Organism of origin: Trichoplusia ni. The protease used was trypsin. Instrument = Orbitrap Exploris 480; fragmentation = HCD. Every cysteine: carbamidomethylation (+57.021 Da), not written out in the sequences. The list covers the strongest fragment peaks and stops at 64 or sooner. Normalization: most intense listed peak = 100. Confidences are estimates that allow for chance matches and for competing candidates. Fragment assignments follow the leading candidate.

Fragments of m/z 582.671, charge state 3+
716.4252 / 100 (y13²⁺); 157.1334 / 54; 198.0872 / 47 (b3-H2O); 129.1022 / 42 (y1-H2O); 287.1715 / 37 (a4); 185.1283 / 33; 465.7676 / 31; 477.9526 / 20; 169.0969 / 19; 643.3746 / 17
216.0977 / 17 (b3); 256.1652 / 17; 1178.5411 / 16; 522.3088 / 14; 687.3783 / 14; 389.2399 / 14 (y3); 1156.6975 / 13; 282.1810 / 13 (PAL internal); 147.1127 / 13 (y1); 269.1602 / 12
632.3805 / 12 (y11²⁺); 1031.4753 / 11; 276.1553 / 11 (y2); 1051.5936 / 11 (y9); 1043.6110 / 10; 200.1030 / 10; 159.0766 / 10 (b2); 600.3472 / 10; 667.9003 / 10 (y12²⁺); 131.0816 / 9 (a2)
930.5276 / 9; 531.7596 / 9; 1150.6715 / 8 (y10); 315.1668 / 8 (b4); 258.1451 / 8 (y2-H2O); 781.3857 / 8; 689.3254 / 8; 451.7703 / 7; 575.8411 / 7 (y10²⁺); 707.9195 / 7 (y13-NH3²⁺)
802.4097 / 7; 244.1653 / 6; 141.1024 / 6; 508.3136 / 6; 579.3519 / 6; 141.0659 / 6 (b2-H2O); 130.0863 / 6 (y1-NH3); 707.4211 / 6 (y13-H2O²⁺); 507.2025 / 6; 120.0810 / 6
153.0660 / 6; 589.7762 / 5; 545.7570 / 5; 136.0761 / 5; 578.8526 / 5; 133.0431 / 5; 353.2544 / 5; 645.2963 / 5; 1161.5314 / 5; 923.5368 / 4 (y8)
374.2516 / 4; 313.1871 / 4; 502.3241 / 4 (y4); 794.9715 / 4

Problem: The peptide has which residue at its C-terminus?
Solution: K = lysine.

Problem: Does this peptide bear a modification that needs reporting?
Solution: Modifications to report: none.

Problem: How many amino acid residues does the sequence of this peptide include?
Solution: Residues: 17.

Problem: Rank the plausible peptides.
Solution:
* ASGVPALVQARGHIIEK - 99%

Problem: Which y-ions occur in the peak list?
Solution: y1, y2, y3, y4, y8, y9, y10, y11, y12 and y13.

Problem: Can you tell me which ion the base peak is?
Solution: The peak at m/z 716.4252 belongs to y13²⁺, i.e. the last 13 residues (PALVQARGHIIEK), charge 2+.